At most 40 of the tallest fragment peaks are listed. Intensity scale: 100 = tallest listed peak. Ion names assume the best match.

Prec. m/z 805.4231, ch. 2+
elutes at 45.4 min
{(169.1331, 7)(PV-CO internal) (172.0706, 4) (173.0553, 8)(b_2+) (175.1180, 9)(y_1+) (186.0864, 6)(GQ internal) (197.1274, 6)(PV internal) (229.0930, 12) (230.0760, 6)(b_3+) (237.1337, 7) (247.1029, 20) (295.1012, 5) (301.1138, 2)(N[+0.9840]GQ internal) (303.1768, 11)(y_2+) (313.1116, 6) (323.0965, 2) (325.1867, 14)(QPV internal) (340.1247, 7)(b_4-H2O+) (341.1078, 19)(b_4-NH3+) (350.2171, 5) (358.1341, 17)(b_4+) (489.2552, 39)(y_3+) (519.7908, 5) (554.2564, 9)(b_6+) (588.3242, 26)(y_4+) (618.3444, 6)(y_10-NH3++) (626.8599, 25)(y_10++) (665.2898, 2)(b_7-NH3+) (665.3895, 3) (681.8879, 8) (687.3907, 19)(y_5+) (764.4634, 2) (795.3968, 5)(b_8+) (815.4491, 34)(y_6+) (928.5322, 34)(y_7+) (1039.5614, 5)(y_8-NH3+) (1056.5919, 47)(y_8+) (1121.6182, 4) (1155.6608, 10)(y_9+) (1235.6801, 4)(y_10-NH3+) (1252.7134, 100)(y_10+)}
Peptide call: GN[+0.9840]GQPVQLQVVWQR, 95%
Formula: C71H112N22O21
Calculated monoisotopic mass: 1608.8372 Da
Precursor mass error: -3.5 ppm
Explained intensity: 85%
Cleavages seen: 12 of 13
Protein match: Exosome complex component 10 (EXOSC10, Q01780)
Position in protein: 459-472

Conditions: Derived from Homo sapiens. The protease here was trypsin. Fragmentation by HCD.